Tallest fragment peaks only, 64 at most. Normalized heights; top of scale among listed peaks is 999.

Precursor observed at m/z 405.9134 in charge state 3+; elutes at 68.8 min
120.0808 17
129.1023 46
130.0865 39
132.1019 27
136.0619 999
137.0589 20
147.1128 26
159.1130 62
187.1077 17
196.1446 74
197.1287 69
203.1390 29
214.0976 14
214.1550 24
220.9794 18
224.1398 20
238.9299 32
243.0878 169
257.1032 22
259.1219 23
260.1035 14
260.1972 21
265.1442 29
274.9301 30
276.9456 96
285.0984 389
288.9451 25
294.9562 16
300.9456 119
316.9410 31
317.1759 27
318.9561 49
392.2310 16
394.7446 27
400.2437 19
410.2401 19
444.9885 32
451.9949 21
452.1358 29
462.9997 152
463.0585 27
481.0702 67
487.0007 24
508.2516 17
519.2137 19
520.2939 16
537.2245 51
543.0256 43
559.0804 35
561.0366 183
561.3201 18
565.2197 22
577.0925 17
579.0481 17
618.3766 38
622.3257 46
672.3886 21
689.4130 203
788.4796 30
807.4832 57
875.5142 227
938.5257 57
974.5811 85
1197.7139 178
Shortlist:
1) QIVSVAARMLK | near certain
Molecular formula: C53H98N16O14S; Calculated mass: 1214.7169 Da; Backbone bonds with an ion: 7 of 10; Order not fixed by the main ion series: Q1-I2, A7-M9
Identified fragments:
129.1023  y1-H2O
130.0865  y1-NH3
147.1128  y1
214.1550  a2
224.1398  b2-H2O
260.1972  y2
394.7446  y7^2+
410.2401  b4-H2O
618.3766  y5
672.3886  y6-NH3
689.4130  y6
788.4796  y7
807.4832  b8-H2O
875.5142  y8
938.5257  b9-H2O
974.5811  y9

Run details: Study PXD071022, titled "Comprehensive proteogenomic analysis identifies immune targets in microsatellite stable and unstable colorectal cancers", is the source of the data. This sample is of Homo sapiens origin. Sample conditions: material: primary tumor tissue (colon); clinical group: colorectal adenocarcinoma; extract: HLA class I peptides (W6/32 immunoprecipitation). Note that the peptides were measured with no protease digestion. These spectra were measured on Orbitrap Ascend.